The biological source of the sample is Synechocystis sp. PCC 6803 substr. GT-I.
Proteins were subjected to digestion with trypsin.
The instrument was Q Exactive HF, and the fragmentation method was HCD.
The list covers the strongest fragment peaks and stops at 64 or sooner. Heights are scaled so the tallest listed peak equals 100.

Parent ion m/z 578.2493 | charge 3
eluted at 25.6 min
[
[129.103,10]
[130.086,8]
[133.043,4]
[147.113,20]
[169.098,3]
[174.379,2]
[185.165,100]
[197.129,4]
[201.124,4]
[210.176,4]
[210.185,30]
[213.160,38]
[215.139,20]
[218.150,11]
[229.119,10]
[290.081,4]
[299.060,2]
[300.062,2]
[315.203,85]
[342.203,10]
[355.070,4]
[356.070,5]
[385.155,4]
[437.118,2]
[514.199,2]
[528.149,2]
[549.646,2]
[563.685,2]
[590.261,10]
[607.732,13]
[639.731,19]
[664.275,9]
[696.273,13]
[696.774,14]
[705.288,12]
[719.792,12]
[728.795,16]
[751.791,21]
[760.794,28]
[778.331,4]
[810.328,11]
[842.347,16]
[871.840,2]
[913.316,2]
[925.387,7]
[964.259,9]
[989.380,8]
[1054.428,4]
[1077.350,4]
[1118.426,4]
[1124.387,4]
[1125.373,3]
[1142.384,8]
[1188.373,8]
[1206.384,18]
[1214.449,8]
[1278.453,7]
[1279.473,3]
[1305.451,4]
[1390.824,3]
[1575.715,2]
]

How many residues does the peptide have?
Residue count: 14.

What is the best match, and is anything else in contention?
IVEIC[Carbamidomethyl]EM[Oxidation]HDC[Carbamidomethyl]DPAK
Assignment confidence: 0.99

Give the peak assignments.
y1 at 147.113, y2 at 218.150, y3 at 315.203, y5 at 590.261, y6 at 705.288, y7 at 842.347, y8 at 989.380, y9 at 1118.426, y10 at 1278.453, y10 2+ at 639.731, y11 2+ at 696.273, y12 2+ at 760.794, y13 2+ at 810.328, b2 at 213.160, b3 at 342.203, y1-H2O at 129.103, y1-NH3 at 130.086, y2-NH3 at 201.124, y8-CH4SO at 925.387, y9-CH4SO at 1054.428, y10-CH4SO 2+ at 607.732, y11-CH4SO 2+ at 664.275, y12-CH4SO 2+ at 728.795, y12-H2O 2+ at 751.791, y13-CH4SO 2+ at 778.331, a2 at 185.165, int PA at 169.098, int VE at 229.119, int C[Carbamidomethyl]E at 290.081, int C[Carbamidomethyl]EM[Oxidation] at 437.118, int HDC[Carbamidomethyl]D at 528.149, imm(C(cam)) at 133.043, y11 2+ isotope at 696.774